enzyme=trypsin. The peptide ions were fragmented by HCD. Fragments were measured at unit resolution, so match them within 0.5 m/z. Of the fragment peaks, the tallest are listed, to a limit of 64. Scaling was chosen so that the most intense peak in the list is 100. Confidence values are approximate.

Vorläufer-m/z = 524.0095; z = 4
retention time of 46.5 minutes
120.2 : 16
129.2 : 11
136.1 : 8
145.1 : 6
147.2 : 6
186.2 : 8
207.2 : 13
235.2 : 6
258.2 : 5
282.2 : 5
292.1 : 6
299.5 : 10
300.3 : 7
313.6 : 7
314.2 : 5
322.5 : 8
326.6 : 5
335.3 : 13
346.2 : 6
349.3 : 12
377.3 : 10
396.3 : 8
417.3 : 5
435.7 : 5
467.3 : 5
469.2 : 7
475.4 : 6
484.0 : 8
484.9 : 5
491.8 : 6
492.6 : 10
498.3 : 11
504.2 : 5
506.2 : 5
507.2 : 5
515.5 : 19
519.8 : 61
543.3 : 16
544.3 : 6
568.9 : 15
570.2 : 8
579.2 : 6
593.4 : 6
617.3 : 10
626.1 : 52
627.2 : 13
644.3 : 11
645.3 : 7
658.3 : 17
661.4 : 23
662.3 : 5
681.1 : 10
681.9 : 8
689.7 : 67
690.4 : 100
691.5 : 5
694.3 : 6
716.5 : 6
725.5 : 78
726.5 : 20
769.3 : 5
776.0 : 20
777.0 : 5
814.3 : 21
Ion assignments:
mz,ion
120.2,Imm-F
129.2,y1-H2O
147.2,y1
258.2,y2-H2O
282.2,b2-NH3
377.3,y3
396.3,b3
484.0,y14+++
515.5,a4
519.8,precursor-H2O++++
543.3,b4
544.3,b4 iso1
568.9,y10++
579.2,y5
626.1,y11++
661.4,y12++
681.1,y13-H2O++
689.7,y13++
694.3,y6
725.5,y14++
776.0,y15++
Rank 1: K[Carbamidomethyl]LPFTAGANGEQKDSDTEK
Confidence: uncertain, 45%
Also possible: [Carbamidomethyl]-KLPFTAGANGEQKDSDTEK - uncertain, 40%